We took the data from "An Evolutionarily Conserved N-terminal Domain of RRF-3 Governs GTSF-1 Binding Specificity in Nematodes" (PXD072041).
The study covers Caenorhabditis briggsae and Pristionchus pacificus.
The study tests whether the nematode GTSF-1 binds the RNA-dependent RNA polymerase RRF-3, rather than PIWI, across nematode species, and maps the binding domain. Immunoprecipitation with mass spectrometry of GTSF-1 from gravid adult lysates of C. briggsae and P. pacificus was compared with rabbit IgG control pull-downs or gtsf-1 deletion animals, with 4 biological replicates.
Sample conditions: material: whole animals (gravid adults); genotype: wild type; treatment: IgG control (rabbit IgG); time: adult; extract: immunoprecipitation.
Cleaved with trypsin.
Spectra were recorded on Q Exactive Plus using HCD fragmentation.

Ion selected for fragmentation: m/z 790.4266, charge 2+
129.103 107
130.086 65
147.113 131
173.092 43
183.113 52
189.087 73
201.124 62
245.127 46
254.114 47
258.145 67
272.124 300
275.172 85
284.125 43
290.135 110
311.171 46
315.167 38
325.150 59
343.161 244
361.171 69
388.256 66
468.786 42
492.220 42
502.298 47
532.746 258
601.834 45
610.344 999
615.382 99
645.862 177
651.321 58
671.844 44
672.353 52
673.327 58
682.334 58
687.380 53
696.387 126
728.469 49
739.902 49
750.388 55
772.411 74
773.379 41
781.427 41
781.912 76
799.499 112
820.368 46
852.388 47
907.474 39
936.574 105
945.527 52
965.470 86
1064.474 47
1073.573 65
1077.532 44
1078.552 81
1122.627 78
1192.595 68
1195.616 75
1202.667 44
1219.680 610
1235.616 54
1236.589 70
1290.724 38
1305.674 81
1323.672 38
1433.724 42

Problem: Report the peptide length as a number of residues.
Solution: Its length is 15 residues.

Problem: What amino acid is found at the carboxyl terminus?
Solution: That is lysine (K).

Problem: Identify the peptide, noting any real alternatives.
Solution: TSTAPGEHAILNLQK (confidence 99%)

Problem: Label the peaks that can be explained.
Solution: y(1)-H2O at 129.103; y(1)-NH3 at 130.086; y(1) at 147.113; internal-TA at 173.092; b(2) at 189.087; y(2)-NH3 at 258.145; b(3)-H2O at 272.124; y(2) at 275.172; internal-PGE at 284.125; b(3) at 290.135; b(4)-H2O at 343.161; b(4) at 361.171; y(3) at 388.256; y(8)++ at 468.786; internal-PGEHA at 492.220; y(4) at 502.298; y(11)-NH3++ at 601.834; y(11)++ at 610.344; y(5) at 615.382; y(12)++ at 645.862; y(13)-H2O++ at 687.380; y(13)++ at 696.387; y(6) at 728.469; y(14)++ at 739.902; prec-H2O++ at 781.427; prec-NH3++ at 781.912; y(7) at 799.499; b(9) at 852.388; b(10) at 965.470; b(11) at 1078.552; y(10) at 1122.627; b(12) at 1192.595; y(11) at 1219.680; y(12) at 1290.724; b(13) at 1305.674